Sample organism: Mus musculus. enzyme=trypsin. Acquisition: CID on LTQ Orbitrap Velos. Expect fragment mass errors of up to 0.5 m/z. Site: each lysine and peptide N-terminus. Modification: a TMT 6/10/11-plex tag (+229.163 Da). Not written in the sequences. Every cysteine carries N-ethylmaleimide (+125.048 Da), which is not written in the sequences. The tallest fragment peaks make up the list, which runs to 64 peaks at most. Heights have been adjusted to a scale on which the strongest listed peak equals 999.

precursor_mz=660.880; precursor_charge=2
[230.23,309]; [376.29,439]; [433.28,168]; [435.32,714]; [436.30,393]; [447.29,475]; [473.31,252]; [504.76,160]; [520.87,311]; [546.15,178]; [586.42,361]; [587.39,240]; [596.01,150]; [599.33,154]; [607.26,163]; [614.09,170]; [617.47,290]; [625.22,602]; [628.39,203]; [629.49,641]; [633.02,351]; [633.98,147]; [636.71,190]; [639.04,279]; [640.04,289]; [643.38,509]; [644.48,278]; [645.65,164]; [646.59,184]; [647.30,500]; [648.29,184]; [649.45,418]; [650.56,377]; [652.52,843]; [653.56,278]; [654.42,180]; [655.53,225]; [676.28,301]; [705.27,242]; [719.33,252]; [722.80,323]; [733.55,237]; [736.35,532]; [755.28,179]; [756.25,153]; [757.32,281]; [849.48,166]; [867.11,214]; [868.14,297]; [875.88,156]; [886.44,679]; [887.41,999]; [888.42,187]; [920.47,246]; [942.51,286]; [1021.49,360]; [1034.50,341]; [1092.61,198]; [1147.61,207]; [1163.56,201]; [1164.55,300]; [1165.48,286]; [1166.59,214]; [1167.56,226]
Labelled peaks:
  435.32 y3
  473.31 b3
  586.42 b4
  886.44 b7
Candidates, best first:
- ATALANDFLR [0.85]
- none of these [0.15]
Formula: C56[13C]4H98N15[15N]O17
Calculated monoisotopic mass: 1319.7400 Da
Backbone bonds with an ion: 3 of 9
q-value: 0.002
Protein: Palmitoyl thioesterase CPT1C (Cpt1c, Q8BGD5)
Position in protein: 202-211
Species: Mus musculus
Neutral mass: 1319.745 Da
Order not shown by the fragments: A1-A3, A5-D7, F8-R10